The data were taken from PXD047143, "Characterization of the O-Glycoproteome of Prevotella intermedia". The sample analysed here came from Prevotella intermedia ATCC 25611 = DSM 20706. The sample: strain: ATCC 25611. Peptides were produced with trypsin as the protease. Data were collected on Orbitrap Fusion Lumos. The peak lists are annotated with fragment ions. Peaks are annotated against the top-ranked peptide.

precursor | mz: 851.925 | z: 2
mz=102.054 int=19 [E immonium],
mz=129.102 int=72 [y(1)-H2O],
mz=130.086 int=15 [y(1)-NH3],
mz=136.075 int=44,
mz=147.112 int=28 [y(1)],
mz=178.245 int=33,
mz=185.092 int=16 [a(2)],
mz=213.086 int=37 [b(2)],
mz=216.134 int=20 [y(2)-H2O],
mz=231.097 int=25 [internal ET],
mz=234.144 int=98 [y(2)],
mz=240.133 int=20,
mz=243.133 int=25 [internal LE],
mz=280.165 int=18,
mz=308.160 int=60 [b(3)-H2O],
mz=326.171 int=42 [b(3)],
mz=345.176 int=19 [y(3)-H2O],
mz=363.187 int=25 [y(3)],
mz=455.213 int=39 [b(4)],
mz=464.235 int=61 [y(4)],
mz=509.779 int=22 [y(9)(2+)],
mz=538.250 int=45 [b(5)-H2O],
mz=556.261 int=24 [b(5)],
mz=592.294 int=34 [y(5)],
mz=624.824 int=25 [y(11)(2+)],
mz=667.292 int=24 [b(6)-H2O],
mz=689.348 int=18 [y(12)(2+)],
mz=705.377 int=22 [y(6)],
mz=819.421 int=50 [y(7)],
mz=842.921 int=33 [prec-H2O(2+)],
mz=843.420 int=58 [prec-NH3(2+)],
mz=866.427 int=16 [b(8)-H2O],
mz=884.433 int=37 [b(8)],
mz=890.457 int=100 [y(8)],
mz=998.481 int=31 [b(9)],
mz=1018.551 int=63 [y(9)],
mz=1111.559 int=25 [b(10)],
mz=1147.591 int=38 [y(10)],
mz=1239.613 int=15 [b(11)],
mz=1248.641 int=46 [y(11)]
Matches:
#1 [Gln->pyro-Glu]-QTLETEKANLQTESK [99%]
Modifications: cyclisation to pyroglutamate on the N-terminus
Chemical formula: C71H119N19O29
Order not fixed by the main ion series: Q1-T2